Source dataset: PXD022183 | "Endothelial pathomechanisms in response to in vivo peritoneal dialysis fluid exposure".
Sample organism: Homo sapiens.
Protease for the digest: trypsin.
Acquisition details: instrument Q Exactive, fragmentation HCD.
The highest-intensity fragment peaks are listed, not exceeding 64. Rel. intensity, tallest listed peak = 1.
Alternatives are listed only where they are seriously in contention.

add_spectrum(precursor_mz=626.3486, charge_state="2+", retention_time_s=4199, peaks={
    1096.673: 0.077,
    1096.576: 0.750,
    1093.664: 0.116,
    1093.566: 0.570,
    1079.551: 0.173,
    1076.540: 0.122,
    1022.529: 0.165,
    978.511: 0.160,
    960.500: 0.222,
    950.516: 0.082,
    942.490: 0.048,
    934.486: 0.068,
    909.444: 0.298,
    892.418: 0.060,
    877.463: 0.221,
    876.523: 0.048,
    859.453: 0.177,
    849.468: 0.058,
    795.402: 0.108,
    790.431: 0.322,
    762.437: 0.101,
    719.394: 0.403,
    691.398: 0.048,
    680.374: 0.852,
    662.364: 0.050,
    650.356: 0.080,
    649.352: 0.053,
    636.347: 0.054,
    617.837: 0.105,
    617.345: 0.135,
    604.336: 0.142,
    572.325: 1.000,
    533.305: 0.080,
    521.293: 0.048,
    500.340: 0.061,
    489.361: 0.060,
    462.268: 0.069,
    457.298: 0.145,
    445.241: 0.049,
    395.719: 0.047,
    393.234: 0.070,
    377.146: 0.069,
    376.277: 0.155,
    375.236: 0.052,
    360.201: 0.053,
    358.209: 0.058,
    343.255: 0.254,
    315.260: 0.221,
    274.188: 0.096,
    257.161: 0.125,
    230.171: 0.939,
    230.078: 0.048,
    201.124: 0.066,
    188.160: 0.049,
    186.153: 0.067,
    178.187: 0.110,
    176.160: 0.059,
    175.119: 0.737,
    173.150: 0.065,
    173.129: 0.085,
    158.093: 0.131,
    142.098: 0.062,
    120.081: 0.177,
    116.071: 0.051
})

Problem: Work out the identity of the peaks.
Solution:
| m/z | ion |
|---|---|
| 175.12 | y1 +R |
| 274.19 | y2 +V |
| 375.24 | y3 +T |
| 462.27 | y4 +S |
| 533.31 | y5 +A |
| 680.37 | y6 +F |
| 795.40 | y7 +D |
| 909.44 | y8 +N |
| 343.26 | b1 +[+229.1629]-L |
| 457.30 | b2 +N |
| 572.33 | b3 +D |
| 719.39 | b4 +F |
| 790.43 | b5 +A |
| 877.46 | b6 +S |
| 978.51 | b7 +T |
| 158.09 | y1-17 |
| 257.16 | y2-17 |
| 358.21 | y3-17 |
| 445.24 | y4-17 |
| 662.36 | y6-18 |
| 892.42 | y8-17 |
| 859.45 | b6-18 |
| 960.50 | b7-18 |
| 315.26 | a1 |
| 691.40 | a4 |
| 762.44 | a5 |
| 849.47 | a6 |
| 950.52 | a7 |
| 617.35 | p-18^2+ |
| 617.84 | p-17^2+ |
| 173.13 | internal-TV-28 |
| 201.12 | internal-TV |
| 230.08 | internal-ND |
| 377.15 | internal-NDF |
| 120.08 | imm F |
| 230.17 | intact tag |

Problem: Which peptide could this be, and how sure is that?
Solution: [+229.1629]-LNDFASTVR
Estimated probability: 99%

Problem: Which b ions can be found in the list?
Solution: b1, b2, b3, b4, b5, b6 and b7.

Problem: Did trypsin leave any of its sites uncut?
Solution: Missed sites: 0.

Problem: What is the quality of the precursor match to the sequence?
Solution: The expected m/z is 626.3484, making the error +0.4 ppm.